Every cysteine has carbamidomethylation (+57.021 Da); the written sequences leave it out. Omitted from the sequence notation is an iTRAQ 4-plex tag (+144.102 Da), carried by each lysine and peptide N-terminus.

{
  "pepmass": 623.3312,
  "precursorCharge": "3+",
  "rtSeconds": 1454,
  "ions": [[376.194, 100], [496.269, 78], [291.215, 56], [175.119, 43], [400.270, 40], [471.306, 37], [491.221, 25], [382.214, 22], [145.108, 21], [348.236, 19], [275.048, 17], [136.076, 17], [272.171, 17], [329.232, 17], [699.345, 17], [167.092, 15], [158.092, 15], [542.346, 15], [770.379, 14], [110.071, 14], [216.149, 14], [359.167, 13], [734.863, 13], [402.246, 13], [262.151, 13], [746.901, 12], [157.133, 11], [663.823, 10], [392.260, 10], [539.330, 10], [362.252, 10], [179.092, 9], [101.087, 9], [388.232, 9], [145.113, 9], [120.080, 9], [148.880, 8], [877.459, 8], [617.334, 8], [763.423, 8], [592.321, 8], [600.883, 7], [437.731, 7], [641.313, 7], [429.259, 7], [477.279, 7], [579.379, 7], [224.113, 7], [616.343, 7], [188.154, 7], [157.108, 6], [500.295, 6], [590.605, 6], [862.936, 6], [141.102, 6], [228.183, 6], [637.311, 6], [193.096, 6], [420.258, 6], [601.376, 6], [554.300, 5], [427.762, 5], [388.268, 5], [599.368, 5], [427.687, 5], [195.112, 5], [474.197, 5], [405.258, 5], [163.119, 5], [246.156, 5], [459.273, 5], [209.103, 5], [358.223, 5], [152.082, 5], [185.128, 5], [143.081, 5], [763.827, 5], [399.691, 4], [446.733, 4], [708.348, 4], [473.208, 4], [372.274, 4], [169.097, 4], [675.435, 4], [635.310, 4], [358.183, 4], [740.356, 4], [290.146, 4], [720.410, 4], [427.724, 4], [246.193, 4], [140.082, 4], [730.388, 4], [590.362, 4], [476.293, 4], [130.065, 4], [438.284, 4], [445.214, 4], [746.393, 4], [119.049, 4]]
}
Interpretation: ALAAAGYDVEKN(+0.98)NSR
Probability correct: 99%
Could also be: none
Modifications: deamidation on N12
Formula: C74[13C]6H130N22[15N]2O27
Intensity explained: 58%
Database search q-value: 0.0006
Observed mass: 1866.972 Da
Order not shown by the fragments: Y7-D8
Ion assignments:
| m/z | ion |
|---|---|
| 175.12 | y1 |
| 262.15 | y2 |
| 376.19 | y3 |
| 491.22 | y4 |
| 763.42 | y5 |
| 382.21 | y5^2 |
| 446.73 | y6^2 |
| 496.27 | y7^2 |
| 635.31 | y9^2 |
| 663.82 | y10^2 |
| 699.35 | y11^2 |
| 734.86 | y12^2 |
| 770.38 | y13^2 |
| 216.15 | b1 |
| 329.23 | b2 |
| 400.27 | b3 |
| 471.31 | b4 |
| 542.35 | b5 |
| 599.37 | b6 |
| 877.46 | b8 |
| 746.90 | b12^2 |
| 157.11 | y1-H2O |
| 158.09 | y1-NH3 |
| 358.18 | y3-H2O |
| 359.17 | y3-NH3 |
| 473.21 | y4-H2O |
| 474.20 | y4-NH3 |
| 746.39 | y5-NH3 |
| 437.73 | y6-H2O^2 |
| 188.15 | a1 |
| 372.27 | a3 |
| 617.33 | precursor-H2O^3 |
| 143.08 | AA internal |
| 157.13 | LA-CO internal |
| 185.13 | LA internal |
| 388.23 | KN(+0.98) internal |
| 402.25 | EK internal |
| 616.34 | DVEK internal |
| 136.08 | immonium Y |

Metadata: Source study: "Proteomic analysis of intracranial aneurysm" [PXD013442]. Source species: Homo sapiens. Sample conditions: material: brain vessel tissue; groups in itraq mix: control and three intracranial aneurysm subgroups (pooled). The protease used was trypsin. Mass spectrometer LTQ Orbitrap, fragmentation HCD.